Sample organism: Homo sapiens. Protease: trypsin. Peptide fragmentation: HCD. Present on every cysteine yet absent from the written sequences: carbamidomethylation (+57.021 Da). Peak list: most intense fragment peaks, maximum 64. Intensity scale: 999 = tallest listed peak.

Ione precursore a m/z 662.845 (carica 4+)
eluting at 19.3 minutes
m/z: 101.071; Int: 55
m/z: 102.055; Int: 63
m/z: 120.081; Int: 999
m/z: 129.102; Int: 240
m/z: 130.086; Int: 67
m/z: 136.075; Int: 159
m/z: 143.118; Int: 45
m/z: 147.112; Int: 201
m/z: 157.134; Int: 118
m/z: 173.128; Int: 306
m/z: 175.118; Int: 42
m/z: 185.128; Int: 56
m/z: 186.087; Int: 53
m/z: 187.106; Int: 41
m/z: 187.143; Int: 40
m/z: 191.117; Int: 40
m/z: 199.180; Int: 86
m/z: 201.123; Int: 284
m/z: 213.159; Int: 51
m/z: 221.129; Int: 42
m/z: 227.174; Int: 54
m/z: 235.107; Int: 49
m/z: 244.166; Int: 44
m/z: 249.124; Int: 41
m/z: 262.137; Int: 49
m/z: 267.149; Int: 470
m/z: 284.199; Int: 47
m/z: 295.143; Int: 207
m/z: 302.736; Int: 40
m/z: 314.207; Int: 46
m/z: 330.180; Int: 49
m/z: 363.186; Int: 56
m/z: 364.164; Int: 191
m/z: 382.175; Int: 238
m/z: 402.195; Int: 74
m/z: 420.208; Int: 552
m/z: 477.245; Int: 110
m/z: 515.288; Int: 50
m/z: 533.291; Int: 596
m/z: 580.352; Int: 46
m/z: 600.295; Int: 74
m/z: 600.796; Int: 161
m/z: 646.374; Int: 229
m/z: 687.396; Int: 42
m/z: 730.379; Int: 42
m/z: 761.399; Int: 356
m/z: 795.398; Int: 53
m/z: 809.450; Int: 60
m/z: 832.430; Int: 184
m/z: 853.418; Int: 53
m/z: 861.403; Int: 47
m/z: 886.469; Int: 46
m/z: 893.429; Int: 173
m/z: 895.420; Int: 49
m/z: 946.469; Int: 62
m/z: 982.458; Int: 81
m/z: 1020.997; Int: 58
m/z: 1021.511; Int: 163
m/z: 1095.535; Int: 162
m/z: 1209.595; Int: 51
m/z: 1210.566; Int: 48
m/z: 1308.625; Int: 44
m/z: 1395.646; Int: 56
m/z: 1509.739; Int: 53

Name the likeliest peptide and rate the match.
FFSLLSGSLNSHGLELNADILGTDK (confident, 99%)

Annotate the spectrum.
120.081 F immonium; 533.291 y5; 420.208 y4; 267.149 y5 2+; 761.399 y7; 173.128 int SL-CO; 201.123 int SL; 129.102 y1-H2O; 382.175 b3; 646.374 y6; 295.143 b2; 147.112 y1; 364.164 b3-H2O; 832.430 y8; 477.245 b4-H2O; 199.180 int LL-CO; 402.195 y4-H2O; 130.086 y1-NH3; 102.055 E immonium; 946.469 y9; 1020.997 y20 2+; 363.186 y3; 227.174 int LL; 795.398 b15 2+; 186.087 int NA; 235.107 int FS; 262.137 y2; 314.207 int SLL

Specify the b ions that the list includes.
b2, b3 and b15.

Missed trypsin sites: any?
No missed sites.